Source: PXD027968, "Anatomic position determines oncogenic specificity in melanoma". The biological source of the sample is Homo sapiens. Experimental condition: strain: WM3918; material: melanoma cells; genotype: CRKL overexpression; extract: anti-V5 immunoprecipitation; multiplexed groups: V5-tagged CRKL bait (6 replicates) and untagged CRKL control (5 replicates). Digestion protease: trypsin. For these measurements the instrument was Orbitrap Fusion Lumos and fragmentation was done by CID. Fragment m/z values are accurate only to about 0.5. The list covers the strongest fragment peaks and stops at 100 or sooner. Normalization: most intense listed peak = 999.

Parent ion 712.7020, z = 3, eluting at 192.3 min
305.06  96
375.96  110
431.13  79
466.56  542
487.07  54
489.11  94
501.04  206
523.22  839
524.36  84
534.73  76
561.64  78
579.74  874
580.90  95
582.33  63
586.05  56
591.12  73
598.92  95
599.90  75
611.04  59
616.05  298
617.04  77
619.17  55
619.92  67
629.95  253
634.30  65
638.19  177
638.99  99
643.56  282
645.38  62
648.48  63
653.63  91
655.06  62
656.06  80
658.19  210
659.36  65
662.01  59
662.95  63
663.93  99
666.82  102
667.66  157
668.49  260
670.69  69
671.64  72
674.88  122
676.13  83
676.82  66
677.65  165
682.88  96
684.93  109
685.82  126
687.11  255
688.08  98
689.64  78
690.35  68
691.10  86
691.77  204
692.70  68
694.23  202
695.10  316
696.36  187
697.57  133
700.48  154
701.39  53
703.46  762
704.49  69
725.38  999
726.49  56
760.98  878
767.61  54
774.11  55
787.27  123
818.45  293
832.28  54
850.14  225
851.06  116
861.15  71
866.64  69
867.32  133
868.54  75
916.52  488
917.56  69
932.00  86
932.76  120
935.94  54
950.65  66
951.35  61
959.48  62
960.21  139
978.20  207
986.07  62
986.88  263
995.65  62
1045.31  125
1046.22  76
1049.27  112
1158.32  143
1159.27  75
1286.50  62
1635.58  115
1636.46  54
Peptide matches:
  (+229.16)-NNQFQALLQYADPVSAQ (90%)
Calculated monoisotopic mass: 2135.0850 Da
Precursor error: -0.4 ppm
Protein's organism: Homo sapiens
Peptide ends: one end was not made by the enzyme
Matched peaks:
ion	m/z
y(3)	305.06
y(5)	501.04
y(6)	616.05
y(7)	687.11
y(8)	850.14
y(9)	978.20
b(3)	586.05
b(5)	861.15
b(6)^2+	466.56
b(7)	1045.31
b(7)^2+	523.22
b(8)	1158.32
b(8)^2+	579.74
b(9)	1286.50
b(9)^2+	643.56
b(10)^2+	725.38
b(11)^2+	760.98
b(12)	1635.58
b(12)^2+	818.45
b(13)^2+	867.32
b(14)^2+	916.52
y(9)-H2O or b(15)^2+	960.21
y(6) M+1	617.04
y(7) M+1	688.08
y(8) M+1	851.06
b(7) M+1	1046.22
b(8) M+1	1159.27
b(12) M+1	1636.46